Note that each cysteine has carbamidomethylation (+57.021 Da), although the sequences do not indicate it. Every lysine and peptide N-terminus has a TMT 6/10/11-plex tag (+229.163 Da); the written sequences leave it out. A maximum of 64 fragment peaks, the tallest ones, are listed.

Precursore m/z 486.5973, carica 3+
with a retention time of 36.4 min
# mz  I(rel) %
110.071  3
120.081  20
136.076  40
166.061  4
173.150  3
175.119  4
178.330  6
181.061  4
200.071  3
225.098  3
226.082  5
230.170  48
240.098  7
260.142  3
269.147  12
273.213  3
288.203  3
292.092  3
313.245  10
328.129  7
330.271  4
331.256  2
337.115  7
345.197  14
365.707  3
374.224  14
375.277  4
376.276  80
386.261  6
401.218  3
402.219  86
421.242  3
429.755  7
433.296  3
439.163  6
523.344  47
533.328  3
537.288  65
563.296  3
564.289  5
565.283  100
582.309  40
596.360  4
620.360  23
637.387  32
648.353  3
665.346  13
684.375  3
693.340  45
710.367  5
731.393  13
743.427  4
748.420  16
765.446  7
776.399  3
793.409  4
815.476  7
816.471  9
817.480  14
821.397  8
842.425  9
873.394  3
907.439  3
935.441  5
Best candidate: DGYQQNFK - 99%
Modified residues: only the fixed ones; Precursor error: -1.1 ppm; Share of listed intensity explained: 72%; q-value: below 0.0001; Protein: Caprin-1 (CAPRIN1, Q14444); Position in protein: 668-675; Neutral mass: 1456.770 Da
What each peak is: 120.08: F immonium | 136.08: Y immonium | 230.17: cleaved tag | 345.20: b1 | 374.22: a2 | 376.28: y1 | 402.22: b2 | 523.34: y2 | 537.29: a3 | 565.28: b3 | 620.36: y3-NH3 | 637.39: y3 | 665.35: a4 | 693.34: b4 | 748.42: y4-NH3 | 765.45: y4 | 793.41: a5 | 821.40: b5 | 935.44: b6

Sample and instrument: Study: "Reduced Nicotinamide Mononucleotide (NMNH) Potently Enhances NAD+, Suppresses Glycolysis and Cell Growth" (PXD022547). The sample is from Homo sapiens. The proteins underwent trypsin digestion. Setup: Orbitrap Fusion Lumos, HCD.